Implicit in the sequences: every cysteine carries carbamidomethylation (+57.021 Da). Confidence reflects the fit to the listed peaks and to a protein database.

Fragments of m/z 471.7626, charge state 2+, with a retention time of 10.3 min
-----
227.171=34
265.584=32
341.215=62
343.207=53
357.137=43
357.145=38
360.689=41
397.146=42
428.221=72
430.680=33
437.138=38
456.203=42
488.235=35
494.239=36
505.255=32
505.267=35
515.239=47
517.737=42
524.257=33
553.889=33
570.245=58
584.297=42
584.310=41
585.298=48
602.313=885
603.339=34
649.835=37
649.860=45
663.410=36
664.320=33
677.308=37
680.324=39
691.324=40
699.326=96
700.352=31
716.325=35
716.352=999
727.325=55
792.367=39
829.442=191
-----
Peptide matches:
1. IINPGSDVK (prob. 0.98)
Mods: none
Elemental formula: C41H71N11O14
Explained intensity: 69%
Species: Caulobacter vibrioides
Precursor neutral mass: 941.511 Da
Cleavage: one end was not made by the enzyme
Order not shown by the fragments: G5-K9
Peak annotations: [(227.171, "b2"), (341.215, "b3"), (357.137, "int(PGSD)"), (488.235, "y5-17"), (505.267, "y5"), (584.310, "y6-18"), (585.298, "y6-17"), (602.313, "y6"), (680.324, "b7-17"), (699.326, "y7-17"), (716.352, "y7"), (829.442, "y8")]

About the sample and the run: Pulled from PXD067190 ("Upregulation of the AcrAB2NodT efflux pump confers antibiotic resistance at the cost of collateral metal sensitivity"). Species sampled: Caulobacter vibrioides. Experimental condition: material: whole cells (total protein fraction). The protease used was trypsin. Instrument of acquisition: timsTOF Pro.